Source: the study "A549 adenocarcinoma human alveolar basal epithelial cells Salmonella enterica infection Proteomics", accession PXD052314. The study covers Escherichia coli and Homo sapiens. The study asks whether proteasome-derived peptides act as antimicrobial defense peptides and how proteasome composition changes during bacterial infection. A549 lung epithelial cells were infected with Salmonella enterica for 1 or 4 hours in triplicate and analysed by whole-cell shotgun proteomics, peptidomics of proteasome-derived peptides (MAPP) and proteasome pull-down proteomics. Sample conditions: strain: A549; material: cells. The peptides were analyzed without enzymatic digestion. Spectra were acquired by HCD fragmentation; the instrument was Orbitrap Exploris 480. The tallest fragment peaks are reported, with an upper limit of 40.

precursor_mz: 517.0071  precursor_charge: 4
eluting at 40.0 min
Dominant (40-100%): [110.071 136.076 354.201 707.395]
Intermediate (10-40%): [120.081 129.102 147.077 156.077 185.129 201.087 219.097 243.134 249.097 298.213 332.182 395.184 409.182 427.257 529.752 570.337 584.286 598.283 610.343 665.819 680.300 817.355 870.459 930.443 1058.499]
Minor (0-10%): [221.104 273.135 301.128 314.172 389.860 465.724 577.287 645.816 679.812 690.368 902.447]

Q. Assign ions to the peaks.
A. y1+ 156.077; y5+ 610.343; y6+ 707.395; y6++ 354.201; y7+ 870.459; b4+ 577.287; b5+ 680.300; b6+ 817.355; b6++ 409.182; b7+ 930.443; b7++ 465.724; b8+ 1058.499; b8++ 529.752; b9++ 598.283; b10++ 679.812; y6-NH3+ 690.368; a7+ 902.447; int. HY-CO 273.135; int. HY 301.128; H immonium 110.071; F immonium 120.081; Y immonium 136.076

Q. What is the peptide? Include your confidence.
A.
1. SRWFCHIQHYPGIRQH [99%]

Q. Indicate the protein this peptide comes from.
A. Eukaryotic translation elongation factor 1 epsilon-1 (EEF1E1, O43324, Homo sapiens), residues 143 to 158.

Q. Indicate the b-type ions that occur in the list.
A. b4, b5, b6, b7, b8, b9 and b10.

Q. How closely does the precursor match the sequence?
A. The calculated m/z comes out at 517.0076, for an error of -1.0 ppm.

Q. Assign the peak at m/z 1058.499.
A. That peak, m/z 1058.499, is b8+: the first 8 residues (SRWFCHIQ), charge 1+.